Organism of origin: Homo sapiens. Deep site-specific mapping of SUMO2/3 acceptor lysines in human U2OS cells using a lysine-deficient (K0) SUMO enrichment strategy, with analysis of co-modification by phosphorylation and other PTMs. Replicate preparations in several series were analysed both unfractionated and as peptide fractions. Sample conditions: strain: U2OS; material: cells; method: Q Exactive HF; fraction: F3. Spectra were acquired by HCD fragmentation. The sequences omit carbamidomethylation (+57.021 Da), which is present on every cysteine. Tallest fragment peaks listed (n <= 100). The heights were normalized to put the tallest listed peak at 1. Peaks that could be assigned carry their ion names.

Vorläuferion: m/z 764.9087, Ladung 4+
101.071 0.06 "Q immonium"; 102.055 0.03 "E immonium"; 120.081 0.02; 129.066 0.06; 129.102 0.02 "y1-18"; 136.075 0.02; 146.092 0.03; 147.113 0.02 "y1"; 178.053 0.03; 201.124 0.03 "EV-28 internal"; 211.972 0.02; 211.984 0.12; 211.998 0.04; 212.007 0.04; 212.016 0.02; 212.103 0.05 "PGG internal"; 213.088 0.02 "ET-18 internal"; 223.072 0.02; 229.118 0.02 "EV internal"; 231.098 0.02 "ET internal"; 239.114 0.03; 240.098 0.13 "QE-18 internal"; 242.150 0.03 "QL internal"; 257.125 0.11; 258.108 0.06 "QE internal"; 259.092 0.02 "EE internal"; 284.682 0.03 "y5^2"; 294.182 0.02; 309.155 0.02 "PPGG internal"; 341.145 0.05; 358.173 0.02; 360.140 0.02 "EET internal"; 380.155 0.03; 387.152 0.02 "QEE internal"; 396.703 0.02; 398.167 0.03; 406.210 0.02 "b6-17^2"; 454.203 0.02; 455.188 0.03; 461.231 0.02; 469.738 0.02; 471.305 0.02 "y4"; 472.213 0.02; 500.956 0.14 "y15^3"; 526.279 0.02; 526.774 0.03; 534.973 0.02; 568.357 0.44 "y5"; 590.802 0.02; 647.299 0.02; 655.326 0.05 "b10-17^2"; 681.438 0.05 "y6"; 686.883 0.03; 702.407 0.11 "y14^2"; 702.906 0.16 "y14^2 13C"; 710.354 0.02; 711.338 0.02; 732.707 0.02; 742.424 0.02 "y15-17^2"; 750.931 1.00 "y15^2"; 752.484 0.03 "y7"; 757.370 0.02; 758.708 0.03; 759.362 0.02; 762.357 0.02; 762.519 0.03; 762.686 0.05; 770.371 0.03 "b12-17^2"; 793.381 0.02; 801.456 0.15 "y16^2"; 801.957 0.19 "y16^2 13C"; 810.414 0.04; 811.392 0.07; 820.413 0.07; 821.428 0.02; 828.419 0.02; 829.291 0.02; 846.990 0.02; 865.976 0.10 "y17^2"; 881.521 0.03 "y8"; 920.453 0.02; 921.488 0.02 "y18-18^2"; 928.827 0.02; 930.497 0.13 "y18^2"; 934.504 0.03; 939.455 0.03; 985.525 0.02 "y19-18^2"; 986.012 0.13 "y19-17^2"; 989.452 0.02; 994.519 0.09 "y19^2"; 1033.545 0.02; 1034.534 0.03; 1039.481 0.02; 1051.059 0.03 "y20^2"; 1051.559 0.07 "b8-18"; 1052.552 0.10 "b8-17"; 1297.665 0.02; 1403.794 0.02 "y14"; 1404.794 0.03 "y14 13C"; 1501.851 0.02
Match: WEREVKQLQEETPPGGPLTEALPPARK
Posterior probability: 0.99
PTMs: none
Molecular formula: C136H218N38O42
Mass error: -1.1 ppm
Explained intensity: 70%
From protein: NADH dehydrogenase [ubiquinone] 1 beta subcomplex subunit 9 (NDUFB9, Q9Y6M9)
Observed mass: 3055.606 Da
Residues the ladder does not order: W1-Q7, P14-T19, P24-R26